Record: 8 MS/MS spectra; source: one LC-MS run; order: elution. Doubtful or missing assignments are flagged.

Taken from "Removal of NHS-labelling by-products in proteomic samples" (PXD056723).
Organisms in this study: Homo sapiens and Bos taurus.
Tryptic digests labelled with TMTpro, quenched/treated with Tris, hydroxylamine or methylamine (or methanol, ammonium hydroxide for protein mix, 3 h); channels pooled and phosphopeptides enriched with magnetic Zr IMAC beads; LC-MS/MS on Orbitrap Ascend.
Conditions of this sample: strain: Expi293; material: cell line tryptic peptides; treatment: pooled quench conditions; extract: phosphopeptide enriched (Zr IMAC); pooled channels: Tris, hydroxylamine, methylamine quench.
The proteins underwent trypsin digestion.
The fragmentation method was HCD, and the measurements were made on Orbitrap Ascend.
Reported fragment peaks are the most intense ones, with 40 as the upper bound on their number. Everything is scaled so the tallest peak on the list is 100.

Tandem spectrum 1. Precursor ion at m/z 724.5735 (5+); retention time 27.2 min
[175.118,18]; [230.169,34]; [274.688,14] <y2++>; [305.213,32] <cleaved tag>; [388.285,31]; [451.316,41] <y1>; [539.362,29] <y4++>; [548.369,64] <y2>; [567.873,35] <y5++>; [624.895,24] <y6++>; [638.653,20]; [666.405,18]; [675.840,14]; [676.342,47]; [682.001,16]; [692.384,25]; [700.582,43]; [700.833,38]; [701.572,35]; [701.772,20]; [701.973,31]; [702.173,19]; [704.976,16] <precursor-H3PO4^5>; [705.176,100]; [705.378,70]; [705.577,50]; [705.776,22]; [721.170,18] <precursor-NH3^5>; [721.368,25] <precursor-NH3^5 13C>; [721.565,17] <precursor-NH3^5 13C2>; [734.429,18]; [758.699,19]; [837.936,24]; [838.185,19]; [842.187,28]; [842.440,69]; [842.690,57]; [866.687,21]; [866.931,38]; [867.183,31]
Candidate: [TMTpro]-RHPK[TMTpro]GEEGS[Phospho]DDDETENGPK[TMTpro]PK[TMTpro] (confidence 0.85); [TMTpro]-RHPK[TMTpro]GEEGSDDDET[Phospho]ENGPK[TMTpro]PK[TMTpro] (confidence 0.05)
Chemical formula: C126[13C]28H249N34[15N]8O54P | Theoretical neutral mass: 3617.8469 Da | Backbone bonds with an ion: 5 of 20

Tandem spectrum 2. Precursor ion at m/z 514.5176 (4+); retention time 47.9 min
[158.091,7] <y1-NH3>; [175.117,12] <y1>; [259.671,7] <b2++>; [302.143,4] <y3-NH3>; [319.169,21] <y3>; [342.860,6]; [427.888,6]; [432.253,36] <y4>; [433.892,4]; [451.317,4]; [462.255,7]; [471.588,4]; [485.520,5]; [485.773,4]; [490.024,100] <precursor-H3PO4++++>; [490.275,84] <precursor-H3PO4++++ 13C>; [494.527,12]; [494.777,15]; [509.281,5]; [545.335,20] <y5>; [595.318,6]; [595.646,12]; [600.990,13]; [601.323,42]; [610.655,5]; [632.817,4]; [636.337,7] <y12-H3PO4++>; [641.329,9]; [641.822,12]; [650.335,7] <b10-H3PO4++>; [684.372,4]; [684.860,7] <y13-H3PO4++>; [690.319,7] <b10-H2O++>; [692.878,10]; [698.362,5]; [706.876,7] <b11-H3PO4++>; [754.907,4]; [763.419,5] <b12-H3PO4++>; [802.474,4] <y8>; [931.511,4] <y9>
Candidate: [TMTpro]-GRAPS[Phospho]RDEGSLLLGSR (confidence 0.65); [TMTpro]-GRAPSRDEGS[Phospho]LLLGSR (confidence 0.35)

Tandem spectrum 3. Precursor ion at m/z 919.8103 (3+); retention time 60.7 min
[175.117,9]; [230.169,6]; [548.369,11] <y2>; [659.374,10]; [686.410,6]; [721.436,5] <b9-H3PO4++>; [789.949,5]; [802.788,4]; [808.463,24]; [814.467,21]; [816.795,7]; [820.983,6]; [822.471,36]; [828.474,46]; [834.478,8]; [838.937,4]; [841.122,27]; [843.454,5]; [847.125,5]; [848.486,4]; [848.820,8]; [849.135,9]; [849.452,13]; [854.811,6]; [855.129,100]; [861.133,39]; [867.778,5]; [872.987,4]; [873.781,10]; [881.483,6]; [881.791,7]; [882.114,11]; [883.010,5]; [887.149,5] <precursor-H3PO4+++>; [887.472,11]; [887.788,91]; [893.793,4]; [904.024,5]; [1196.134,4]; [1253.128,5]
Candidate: [TMTpro]-K[TMTpro]APAGPS[Phospho]LEETSVSS[Phospho]PK[TMTpro] (confidence 0.25); [TMTpro]-K[TMTpro]APAGPS[Phospho]LEETSVS[Phospho]SPK[TMTpro] (confidence 0.10); [TMTpro]-PFRERSLS[Phospho]TLTPRPTPAHGPR (confidence 0.10); [TMTpro]-K[TMTpro]APAGPS[Phospho]LEETS[Phospho]VSSPK[TMTpro] (confidence 0.10); something else (confidence 0.45)

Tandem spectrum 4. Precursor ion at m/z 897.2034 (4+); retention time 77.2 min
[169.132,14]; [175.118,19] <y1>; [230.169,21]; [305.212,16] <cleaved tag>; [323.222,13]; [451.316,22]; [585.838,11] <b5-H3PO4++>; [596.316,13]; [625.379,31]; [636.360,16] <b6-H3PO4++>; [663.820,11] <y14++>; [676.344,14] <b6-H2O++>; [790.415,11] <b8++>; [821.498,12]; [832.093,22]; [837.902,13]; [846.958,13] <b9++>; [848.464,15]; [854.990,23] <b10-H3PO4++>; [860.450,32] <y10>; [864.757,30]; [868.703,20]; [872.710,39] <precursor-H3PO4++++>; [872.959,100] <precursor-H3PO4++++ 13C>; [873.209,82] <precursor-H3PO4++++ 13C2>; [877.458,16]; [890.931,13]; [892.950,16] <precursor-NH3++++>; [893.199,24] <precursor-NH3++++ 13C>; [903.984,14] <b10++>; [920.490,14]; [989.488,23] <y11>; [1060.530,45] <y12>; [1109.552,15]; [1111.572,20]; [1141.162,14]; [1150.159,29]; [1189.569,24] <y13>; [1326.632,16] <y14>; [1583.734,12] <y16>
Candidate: [TMTpro]-S[Phospho]K[TMTpro]SYNTPLLNPVQEHEAEGAAAGGTSIR (confidence 0.55); [TMTpro]-SK[TMTpro]S[Phospho]YNTPLLNPVQEHEAEGAAAGGTSIR (confidence 0.30); something else (confidence 0.15)

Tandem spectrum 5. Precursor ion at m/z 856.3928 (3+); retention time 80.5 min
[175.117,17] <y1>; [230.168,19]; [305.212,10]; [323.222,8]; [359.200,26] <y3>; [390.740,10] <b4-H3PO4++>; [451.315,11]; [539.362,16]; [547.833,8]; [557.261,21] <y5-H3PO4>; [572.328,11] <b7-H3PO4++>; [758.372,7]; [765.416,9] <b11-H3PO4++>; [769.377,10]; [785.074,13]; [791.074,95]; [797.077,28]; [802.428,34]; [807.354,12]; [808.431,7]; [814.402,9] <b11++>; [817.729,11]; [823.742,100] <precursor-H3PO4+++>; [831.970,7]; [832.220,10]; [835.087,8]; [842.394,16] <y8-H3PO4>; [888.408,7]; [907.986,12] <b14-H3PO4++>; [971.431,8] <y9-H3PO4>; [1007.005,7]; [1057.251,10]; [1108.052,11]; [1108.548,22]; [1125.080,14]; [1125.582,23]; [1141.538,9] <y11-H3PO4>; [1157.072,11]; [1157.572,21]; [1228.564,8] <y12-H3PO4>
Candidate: [TMTpro]-RIS[Phospho]HSLYSGIEGLDES[Phospho]PSR (confidence 0.65); [TMTpro]-RISHS[Phospho]LYSGIEGLDES[Phospho]PSR (confidence 0.20); something else (confidence 0.15)

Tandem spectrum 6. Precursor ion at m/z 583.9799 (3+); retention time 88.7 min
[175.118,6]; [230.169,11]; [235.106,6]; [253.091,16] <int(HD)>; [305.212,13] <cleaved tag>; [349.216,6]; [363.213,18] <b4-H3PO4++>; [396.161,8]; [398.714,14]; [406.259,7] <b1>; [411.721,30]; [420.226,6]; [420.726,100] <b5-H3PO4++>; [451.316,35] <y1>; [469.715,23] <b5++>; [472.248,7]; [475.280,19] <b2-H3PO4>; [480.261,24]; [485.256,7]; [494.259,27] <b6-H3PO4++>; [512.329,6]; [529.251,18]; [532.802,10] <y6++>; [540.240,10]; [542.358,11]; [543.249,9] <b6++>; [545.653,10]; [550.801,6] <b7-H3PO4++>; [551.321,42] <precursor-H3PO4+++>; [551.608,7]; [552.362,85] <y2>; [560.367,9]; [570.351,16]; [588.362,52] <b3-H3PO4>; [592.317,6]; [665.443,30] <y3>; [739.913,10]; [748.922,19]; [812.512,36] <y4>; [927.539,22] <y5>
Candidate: [TMTpro]-TS[Phospho]IHDFLTK[TMTpro] (confidence 0.95)
Chemical formula: C64[13C]14H127N14[15N]4O24P | Theoretical neutral mass: 1748.9359 Da | Backbone bonds with an ion: 7 of 8

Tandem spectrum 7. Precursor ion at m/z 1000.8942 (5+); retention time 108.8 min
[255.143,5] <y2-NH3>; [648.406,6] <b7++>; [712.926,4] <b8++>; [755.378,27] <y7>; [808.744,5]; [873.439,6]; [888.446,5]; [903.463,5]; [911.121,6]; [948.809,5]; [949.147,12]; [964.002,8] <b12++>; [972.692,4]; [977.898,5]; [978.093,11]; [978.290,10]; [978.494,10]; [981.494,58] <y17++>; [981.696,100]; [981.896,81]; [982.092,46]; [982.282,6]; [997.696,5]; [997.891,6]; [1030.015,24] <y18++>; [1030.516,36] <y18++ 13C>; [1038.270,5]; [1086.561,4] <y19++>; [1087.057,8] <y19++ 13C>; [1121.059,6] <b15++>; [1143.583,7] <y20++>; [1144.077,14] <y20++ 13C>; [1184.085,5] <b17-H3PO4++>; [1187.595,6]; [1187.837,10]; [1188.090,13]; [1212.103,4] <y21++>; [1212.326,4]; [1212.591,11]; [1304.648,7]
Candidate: [TMTpro]-TGSSLLK[TMTpro]EEEEDGQEGS[Phospho]IHNLPLVTSQRPFYDGPMPTPR (confidence 0.55); [TMTpro]-TGS[Phospho]SLLK[TMTpro]EEEEDGQEGSIHNLPLVTSQRPFYDGPMPTPR (confidence 0.15); [TMTpro]-TGSS[Phospho]LLK[TMTpro]EEEEDGQEGSIHNLPLVTSQRPFYDGPMPTPR (confidence 0.10); [TMTpro]-T[Phospho]GSSLLK[TMTpro]EEEEDGQEGSIHNLPLVTSQRPFYDGPMPTPR (confidence 0.05); something else (confidence 0.15)

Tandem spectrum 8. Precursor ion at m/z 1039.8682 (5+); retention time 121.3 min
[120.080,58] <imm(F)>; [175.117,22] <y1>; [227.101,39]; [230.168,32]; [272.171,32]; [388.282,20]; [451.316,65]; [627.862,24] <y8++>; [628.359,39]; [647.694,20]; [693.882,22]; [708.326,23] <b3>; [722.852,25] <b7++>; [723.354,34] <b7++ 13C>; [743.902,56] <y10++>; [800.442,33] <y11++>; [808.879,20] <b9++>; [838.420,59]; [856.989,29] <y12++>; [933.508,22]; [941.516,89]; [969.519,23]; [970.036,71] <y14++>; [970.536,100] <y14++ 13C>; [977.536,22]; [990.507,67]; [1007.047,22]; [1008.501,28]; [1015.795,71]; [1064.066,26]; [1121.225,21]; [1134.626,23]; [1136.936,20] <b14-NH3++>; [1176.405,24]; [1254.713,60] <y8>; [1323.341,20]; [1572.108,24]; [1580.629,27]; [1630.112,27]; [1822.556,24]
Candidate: [TMTpro]-DQC[Carbamidomethyl]C[Carbamidomethyl]SGK[TMTpro]GDM[Oxidation]S[Phospho]DEDDENEFFDAPEIITMPENLGHK[TMTpro]R (confidence 0.80); [TMTpro]-DQC[Carbamidomethyl]C[Carbamidomethyl]S[Phospho]GK[TMTpro]GDM[Oxidation]SDEDDENEFFDAPEIITMPENLGHK[TMTpro]R (confidence 0.05)